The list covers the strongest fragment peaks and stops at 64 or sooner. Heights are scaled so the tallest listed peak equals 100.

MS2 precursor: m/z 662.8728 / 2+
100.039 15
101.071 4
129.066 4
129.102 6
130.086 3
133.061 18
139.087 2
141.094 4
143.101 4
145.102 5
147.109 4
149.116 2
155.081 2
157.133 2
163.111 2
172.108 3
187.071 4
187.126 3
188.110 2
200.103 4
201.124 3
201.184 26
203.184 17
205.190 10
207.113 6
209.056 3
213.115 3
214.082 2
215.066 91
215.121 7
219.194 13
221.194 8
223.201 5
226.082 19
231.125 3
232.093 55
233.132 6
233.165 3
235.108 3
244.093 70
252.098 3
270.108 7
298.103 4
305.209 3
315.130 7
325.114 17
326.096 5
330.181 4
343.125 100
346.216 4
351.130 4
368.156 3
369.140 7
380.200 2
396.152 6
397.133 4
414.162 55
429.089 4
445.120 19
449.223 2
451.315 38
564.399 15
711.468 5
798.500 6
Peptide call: [Acetyl]-GDQALSFLK[iTRAQ8plex]
Reliability: 0.99
Alternative assignments: -
Elemental formula: C53[13C]7H97N14[15N]O18
Calculated monoisotopic mass: 1323.7341 Da
Mass error: -2.3 ppm
Intensity explained: 60%
Backbone bonds with an ion: 8 of 8
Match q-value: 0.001
Precursor neutral mass: 1323.731 Da
Interpreted peaks: 451.32 y(1), 564.40 y(2), 711.47 y(3), 798.50 y(4), 100.04 b(1), 215.07 b(2), 343.13 b(3), 414.16 b(4), 325.11 b(3)-H2O, 326.10 b(3)-NH3, 396.15 b(4)-H2O, 397.13 b(4)-NH3, 187.07 a(2), 315.13 a(3), 172.11 internal QA-CO, 200.10 internal QA, 201.12 internal LS, 207.11 internal SF-CO, 235.11 internal SF, 244.09 internal DQ, 101.07 Imm-Q, 305.21 tag ion

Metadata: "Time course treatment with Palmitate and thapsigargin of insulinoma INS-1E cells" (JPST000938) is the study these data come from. The sample material stems from Rattus rattus. Sample details: material: INS-1E insulinoma cells; strain: INS-1E. Peptides were produced with trypsin as the protease. Instrument: LTQ Orbitrap Velos, HCD.